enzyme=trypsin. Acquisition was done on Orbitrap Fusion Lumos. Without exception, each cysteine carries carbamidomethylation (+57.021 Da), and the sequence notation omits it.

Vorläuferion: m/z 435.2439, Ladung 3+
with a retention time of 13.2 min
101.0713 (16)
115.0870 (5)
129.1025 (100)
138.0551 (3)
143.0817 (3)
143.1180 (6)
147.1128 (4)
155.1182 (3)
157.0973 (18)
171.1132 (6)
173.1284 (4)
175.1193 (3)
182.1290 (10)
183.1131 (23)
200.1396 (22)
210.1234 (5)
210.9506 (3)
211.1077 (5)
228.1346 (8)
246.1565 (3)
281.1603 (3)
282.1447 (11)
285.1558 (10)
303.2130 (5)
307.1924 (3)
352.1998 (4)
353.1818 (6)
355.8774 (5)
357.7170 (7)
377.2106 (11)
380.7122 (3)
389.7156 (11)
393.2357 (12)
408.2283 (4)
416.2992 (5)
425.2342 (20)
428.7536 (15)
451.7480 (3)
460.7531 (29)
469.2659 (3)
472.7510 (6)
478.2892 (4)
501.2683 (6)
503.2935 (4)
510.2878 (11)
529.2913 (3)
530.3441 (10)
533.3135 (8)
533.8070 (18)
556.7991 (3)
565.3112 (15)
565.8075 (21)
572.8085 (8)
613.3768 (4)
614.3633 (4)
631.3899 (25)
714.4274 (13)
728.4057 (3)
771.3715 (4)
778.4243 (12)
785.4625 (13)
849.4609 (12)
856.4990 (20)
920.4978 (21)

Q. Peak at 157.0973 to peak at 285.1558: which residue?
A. The spacing comes out at 128.0585. That corresponds to glutamine (Q), residue mass 128.0586.

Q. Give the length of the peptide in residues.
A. Peptide length = 12 residues.

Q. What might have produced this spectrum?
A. GVQVAAM(ox)TNLRK (99%)

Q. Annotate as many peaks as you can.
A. 101.0713 -> imm. Q, 115.0870 -> internal AA-CO, 129.1025 -> a2, 143.0817 -> internal AA, 143.1180 -> internal VA-CO, 147.1128 -> y1, 157.0973 -> b2, 171.1132 -> internal VA, 200.1396 -> y3-NH3++, 228.1346 -> internal VQ, 285.1558 -> b3, 303.2130 -> y2, 307.1924 -> y5-H2O++, 357.7170 -> y6-CH4SO++, 380.7122 -> y6-H2O++, 389.7156 -> y6++, 393.2357 -> y7-CH4SO++, 416.2992 -> y3, 425.2342 -> y7++, 428.7536 -> y8-CH4SO++, 451.7480 -> y8-H2O++, 460.7531 -> y8++, 478.2892 -> y9-CH4SO++, 510.2878 -> y9++, 530.3441 -> y4, 565.3112 -> y10-H2O++, 565.8075 -> y10-NH3++, 613.3768 -> y5-H2O, 614.3633 -> y5-NH3, 631.3899 -> y5, 714.4274 -> y6-CH4SO, 778.4243 -> y6, 785.4625 -> y7-CH4SO, 849.4609 -> y7, 856.4990 -> y8-CH4SO, 920.4978 -> y8